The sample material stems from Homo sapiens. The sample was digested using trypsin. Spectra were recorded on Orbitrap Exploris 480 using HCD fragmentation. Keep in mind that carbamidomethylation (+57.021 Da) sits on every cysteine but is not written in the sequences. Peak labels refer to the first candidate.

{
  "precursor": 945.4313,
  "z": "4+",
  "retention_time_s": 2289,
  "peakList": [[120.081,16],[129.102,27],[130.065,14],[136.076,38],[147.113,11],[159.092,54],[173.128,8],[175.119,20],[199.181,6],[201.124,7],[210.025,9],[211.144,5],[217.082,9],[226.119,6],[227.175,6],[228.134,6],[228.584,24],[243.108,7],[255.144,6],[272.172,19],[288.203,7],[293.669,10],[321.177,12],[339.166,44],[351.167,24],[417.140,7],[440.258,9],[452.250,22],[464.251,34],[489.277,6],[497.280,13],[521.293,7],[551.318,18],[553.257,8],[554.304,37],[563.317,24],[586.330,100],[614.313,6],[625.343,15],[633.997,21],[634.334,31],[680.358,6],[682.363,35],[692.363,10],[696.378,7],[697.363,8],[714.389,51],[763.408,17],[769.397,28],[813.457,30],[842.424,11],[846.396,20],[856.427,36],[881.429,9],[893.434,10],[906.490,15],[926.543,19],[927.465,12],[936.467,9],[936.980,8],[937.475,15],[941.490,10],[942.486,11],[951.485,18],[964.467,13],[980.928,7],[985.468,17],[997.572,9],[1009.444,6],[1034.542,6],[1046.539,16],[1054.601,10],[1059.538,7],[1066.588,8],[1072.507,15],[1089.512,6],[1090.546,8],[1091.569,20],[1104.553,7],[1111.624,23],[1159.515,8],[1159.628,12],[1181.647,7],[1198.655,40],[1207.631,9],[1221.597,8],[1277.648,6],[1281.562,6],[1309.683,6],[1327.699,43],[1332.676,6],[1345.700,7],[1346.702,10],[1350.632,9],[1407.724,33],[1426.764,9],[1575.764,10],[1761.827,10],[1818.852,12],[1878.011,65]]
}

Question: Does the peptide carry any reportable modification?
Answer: No reportable modification.

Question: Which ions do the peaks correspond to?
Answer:
mz,ion
159.092,immonium W
175.119,y1
199.181,a2
226.119,int(GPA)
227.175,b2
243.108,int(GAGG)
255.144,y2-NH3
272.172,y2
417.140,int(WDD)
440.258,y4
497.280,y5
554.304,y6
625.343,y7
682.363,y8
692.363,b6
763.408,b7
769.397,y9
856.427,y10
881.429,b14++
980.928,y22++
985.468,y11
1009.444,y23++
1046.539,b9
1072.507,y12
1159.515,y13
1159.628,b10
1327.699,b11-H2O
1345.700,b11
1346.702,b11 13C
1575.764,b13
1761.827,b14
1818.852,b15

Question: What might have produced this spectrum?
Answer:
1. LLEQAHAPWLWDDWGPAGSSEDSASSESSGAGGPAPR (high, 99%)

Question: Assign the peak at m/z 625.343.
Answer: m/z 625.343 is y7: the last 7 residues (AGGPAPR), charge 1+.

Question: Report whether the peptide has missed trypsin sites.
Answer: Missed sites: 0.

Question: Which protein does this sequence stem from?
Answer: Centriole, cilia and spindle-associated protein (CCSAP, Q6IQ19), residues 39 to 75.

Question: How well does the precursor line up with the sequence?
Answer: The theoretical m/z is 945.4306, which gives an error of +0.8 ppm.